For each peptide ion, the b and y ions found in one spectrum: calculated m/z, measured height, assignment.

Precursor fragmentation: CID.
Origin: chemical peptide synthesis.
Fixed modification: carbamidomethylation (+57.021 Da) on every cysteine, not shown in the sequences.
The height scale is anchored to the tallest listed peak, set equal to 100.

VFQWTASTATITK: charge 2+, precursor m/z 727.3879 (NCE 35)
(247.14, 9%) <b2>
(248.16, 15%) <y2>
(361.21, 10%) <y7^2>
(361.24, 10%) <y3>
(375.20, 35%) <b3>
(396.73, 1%) <y8^2>
(447.25, 1%) <y9^2>
(462.29, 43%) <y4>
(533.33, 28%) <y5>
(540.29, 1%) <y10^2>
(561.28, 25%) <b4>
(604.32, 66%) <y11^2>
(634.38, 28%) <y6>
(662.33, 25%) <b5>
(677.85, 11%) <y12^2>
(721.41, 30%) <y7>
(733.37, 6%) <b6>
(792.45, 72%) <y8>
(820.40, 7%) <b7>
(893.49, 77%) <y9>
(921.45, 4%) <b8>
(992.48, 14%) <b9>
(1079.57, 100%) <y10>
(1093.53, 7%) <b10>
(1206.62, 10%) <b11>
(1207.63, 22%) <y11>
(1307.66, 6%) <b12>
(1354.70, 1%) <y12>

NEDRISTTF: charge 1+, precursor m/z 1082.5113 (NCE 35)
(359.12, 1%) <b3>
(368.18, 1%) <y3>
(455.21, 1%) <y4>
(515.22, 14%) <b4>
(568.30, 1%) <y5>
(628.30, 3%) <b5>
(715.34, 2%) <b6>
(724.40, 92%) <y6>
(816.38, 2%) <b7>
(839.43, 100%) <y7>
(917.43, 13%) <b8>
(968.47, 3%) <y8>

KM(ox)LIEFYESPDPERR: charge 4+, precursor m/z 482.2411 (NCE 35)
(154.09, 1%) <y3^3>
(166.11, 1%) <y2^2>
(175.12, 7%) <y1>
(186.44, 1%) <y4^3>
(195.11, 1%) <b3^2>
(251.66, 2%) <b4^2>
(257.14, 3%) <y6^3>
(276.14, 2%) <b2>
(279.16, 15%) <y4^2>
(286.15, 3%) <y7^3>
(316.18, 11%) <b5^2>
(329.16, 4%) <y8^3>
(331.22, 5%) <y2>
(383.52, 34%) <y9^3>
(385.20, 19%) <y6^2>
(389.71, 14%) <b6^2>
(428.72, 51%) <y7^2>
(432.54, 59%) <y10^3>
(471.24, 48%) <b7^2>
(475.55, 5%) <y11^3>
(493.24, 100%) <y8^2>
(502.31, 13%) <b4>
(513.25, 2%) <y12^3>
(535.77, 15%) <b8^2>
(550.94, 4%) <y13^3>
(557.32, 8%) <y4>
(574.77, 43%) <y9^2>
(579.28, 12%) <b9^2>
(584.62, 4%) <b14^3>
(627.81, 2%) <b10^2>
(631.35, 50%) <b5>
(648.30, 52%) <y10^2>
(672.34, 1%) <y5>
(685.32, 8%) <b11^2>
(712.83, 2%) <y11^2>
(769.37, 1%) <y12^2>
(769.40, 1%) <y6>
(778.42, 20%) <b6>
(798.37, 2%) <b13^2>
(856.43, 1%) <y7>
(876.42, 1%) <b14^2>
(899.43, 1%) <y14^2>
(941.48, 2%) <b7>
(985.47, 1%) <y8>
(1070.52, 1%) <b8>
(1157.55, 1%) <b9>

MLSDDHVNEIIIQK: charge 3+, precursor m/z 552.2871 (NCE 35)
(147.11, 1%) <y1>
(245.13, 9%) <b2>
(251.17, 1%) <y4^2>
(275.17, 1%) <y2>
(332.16, 1%) <b3>
(350.14, 1%) <b6^2>
(372.24, 2%) <y6^2>
(388.26, 5%) <y3>
(399.68, 2%) <b7^2>
(429.26, 4%) <y7^2>
(447.19, 4%) <b4>
(456.70, 3%) <b8^2>
(478.79, 4%) <y8^2>
(501.34, 15%) <y4>
(521.22, 4%) <b9^2>
(547.32, 2%) <y9^2>
(562.22, 1%) <b5>
(614.42, 7%) <y5>
(634.30, 2%) <b11^2>
(662.35, 3%) <y11^2>
(690.85, 4%) <b12^2>
(699.28, 4%) <b6>
(705.86, 100%) <y12^2>
(743.47, 3%) <y6>
(754.87, 6%) <b13^2>
(762.41, 28%) <y13^2>
(798.35, 1%) <b7>
(857.51, 7%) <y7>
(912.39, 1%) <b8>
(956.58, 6%) <y8>
(1041.43, 1%) <b9>
(1154.51, 1%) <b10>
(1267.60, 1%) <b11>
(1380.68, 1%) <b12>

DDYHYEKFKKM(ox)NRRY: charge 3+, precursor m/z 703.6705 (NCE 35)
(231.06, 1%) <b2>
(266.10, 1%) <b4^2>
(338.18, 2%) <y2>
(378.18, 1%) <y5^2>
(394.12, 1%) <b3>
(412.15, 1%) <b6^2>
(442.23, 4%) <y6^2>
(476.20, 2%) <b7^2>
(494.28, 3%) <y3>
(506.28, 4%) <y7^2>
(531.18, 15%) <b4>
(549.73, 1%) <b8^2>
(613.78, 15%) <b9^2>
(643.86, 54%) <y9^2>
(677.82, 38%) <b10^2>
(708.38, 5%) <y10^2>
(755.36, 1%) <y5>
(789.91, 100%) <y11^2>
(823.29, 7%) <b6>
(858.44, 37%) <y12^2>
(883.46, 6%) <y6>
(886.41, 1%) <b13^2>
(939.98, 12%) <y13^2>
(951.38, 4%) <b7>
(964.47, 3%) <b14^2>
(997.49, 1%) <y14^2>
(1011.55, 1%) <y7>
(1098.45, 2%) <b8>
(1158.62, 1%) <y8>
(1226.55, 1%) <b9>
(1286.71, 1%) <y9>

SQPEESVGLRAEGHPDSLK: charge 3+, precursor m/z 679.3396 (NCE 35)
(216.10, 4%) <b2>
(260.20, 1%) <y2>
(280.16, 1%) <y5^2>
(313.15, 1%) <b3>
(347.23, 1%) <y3>
(377.20, 1%) <y7^2>
(442.19, 1%) <b4>
(462.26, 1%) <y4>
(477.24, 1%) <y9^2>
(542.28, 1%) <b10^2>
(555.29, 1%) <y10^2>
(559.31, 1%) <y5>
(571.24, 1%) <b5>
(640.34, 2%) <y12^2>
(642.31, 1%) <b12^2>
(658.27, 1%) <b6>
(670.83, 5%) <b13^2>
(689.88, 1%) <y13^2>
(696.37, 1%) <y6>
(733.39, 1%) <y14^2>
(739.36, 1%) <b14^2>
(753.39, 1%) <y7>
(757.34, 1%) <b7>
(797.91, 2%) <y15^2>
(814.36, 1%) <b8>
(845.40, 1%) <b16^2>
(862.43, 1%) <y16^2>
(882.43, 1%) <y8>
(888.91, 1%) <b17^2>
(910.96, 100%) <y17^2>
(927.44, 1%) <b9>
(945.45, 1%) <b18^2>
(953.47, 1%) <y9>
(974.99, 1%) <y18^2>
(1083.54, 1%) <b10>
(1109.57, 1%) <y10>
(1154.58, 1%) <b11>
(1222.65, 1%) <y11>
(1283.62, 1%) <b12>
(1378.74, 1%) <y13>

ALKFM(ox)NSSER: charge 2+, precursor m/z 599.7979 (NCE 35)
(175.12, 2%) <y1>
(185.13, 1%) <b2>
(304.16, 1%) <y2>
(304.17, 1%) <b5^2>
(313.22, 5%) <b3>
(361.19, 1%) <b6^2>
(370.16, 1%) <y6^2>
(391.19, 3%) <y3>
(443.69, 3%) <y7^2>
(448.22, 1%) <b8^2>
(460.29, 16%) <b4>
(478.23, 5%) <y4>
(507.74, 100%) <y8^2>
(564.28, 21%) <y9^2>
(592.27, 10%) <y5>
(607.33, 3%) <b5>
(721.37, 2%) <b6>
(739.30, 22%) <y6>
(808.40, 1%) <b7>
(886.37, 68%) <y7>
(895.43, 1%) <b8>
(1014.47, 8%) <y8>
(1024.48, 5%) <b9>
(1127.55, 1%) <y9>

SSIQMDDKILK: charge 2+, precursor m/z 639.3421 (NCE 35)
(260.20, 16%) <y2>
(288.16, 8%) <b3>
(366.22, 1%) <y6^2>
(373.28, 14%) <y3>
(416.21, 11%) <b4>
(431.74, 2%) <y7^2>
(453.21, 5%) <b8^2>
(495.77, 23%) <y8^2>
(501.38, 62%) <y4>
(509.75, 1%) <b9^2>
(547.25, 10%) <b5>
(552.31, 89%) <y9^2>
(566.29, 3%) <b10^2>
(595.83, 15%) <y10^2>
(616.40, 44%) <y5>
(662.28, 5%) <b6>
(731.43, 56%) <y6>
(777.31, 28%) <b7>
(862.47, 100%) <y7>
(905.40, 6%) <b8>
(990.53, 41%) <y8>
(1018.49, 46%) <b9>
(1103.61, 10%) <y9>
(1131.57, 51%) <b10>

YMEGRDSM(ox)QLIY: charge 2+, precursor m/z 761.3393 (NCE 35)
(295.11, 5%) <b2>
(295.17, 5%) <y2>
(408.25, 1%) <y3>
(424.15, 2%) <b3>
(481.18, 1%) <b4>
(493.69, 1%) <b8^2>
(521.26, 1%) <y8^2>
(536.31, 1%) <y4>
(549.77, 1%) <y9^2>
(557.72, 8%) <b9^2>
(614.26, 95%) <b10^2>
(614.29, 95%) <y10^2>
(637.28, 2%) <b5>
(670.80, 100%) <b11^2>
(679.81, 1%) <y11^2>
(683.34, 1%) <y5>
(752.30, 2%) <b6>
(770.38, 1%) <y6>
(839.34, 1%) <b7>
(885.40, 1%) <y7>
(986.37, 3%) <b8>
(1041.50, 1%) <y8>
(1098.52, 1%) <y9>
(1114.43, 3%) <b9>
(1227.51, 13%) <b10>
(1227.57, 13%) <y10>
(1340.60, 1%) <b11>
(1358.61, 1%) <y11>

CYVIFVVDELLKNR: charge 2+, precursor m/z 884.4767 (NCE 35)
(289.16, 6%) <y2>
(324.10, 22%) <b2>
(417.26, 15%) <y3>
(423.17, 75%) <b3>
(444.25, 1%) <y7^2>
(530.34, 17%) <y4>
(536.25, 14%) <b4>
(543.32, 2%) <y9^2>
(616.85, 8%) <y10^2>
(643.42, 21%) <y5>
(673.40, 21%) <y11^2>
(683.32, 17%) <b5>
(722.93, 24%) <y12^2>
(740.40, 5%) <b12^2>
(772.47, 76%) <y6>
(782.39, 25%) <b6>
(797.42, 1%) <b13^2>
(804.46, 5%) <y13^2>
(887.49, 1%) <y7>
(986.56, 83%) <y8>
(996.49, 10%) <b8>
(1085.63, 73%) <y9>
(1125.53, 6%) <b9>
(1232.70, 100%) <y10>
(1238.61, 8%) <b10>
(1345.78, 45%) <y11>
(1351.70, 3%) <b11>
(1444.85, 11%) <y12>
(1479.79, 1%) <b12>
(1593.83, 2%) <b13>
(1607.92, 1%) <y13>

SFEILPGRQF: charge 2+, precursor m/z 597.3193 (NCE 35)
(235.11, 6%) <b2>
(294.14, 2%) <y2>
(302.66, 1%) <y5^2>
(359.21, 1%) <y6^2>
(364.15, 13%) <b3>
(450.25, 3%) <y3>
(477.23, 31%) <b4>
(480.27, 5%) <y8^2>
(507.27, 3%) <y4>
(514.78, 11%) <b9^2>
(553.80, 1%) <y9^2>
(590.32, 22%) <b5>
(604.32, 100%) <y5>
(687.37, 2%) <b6>
(717.40, 29%) <y6>
(744.39, 1%) <b7>
(830.49, 9%) <y7>
(900.49, 3%) <b8>
(959.53, 4%) <y8>
(1028.55, 1%) <b9>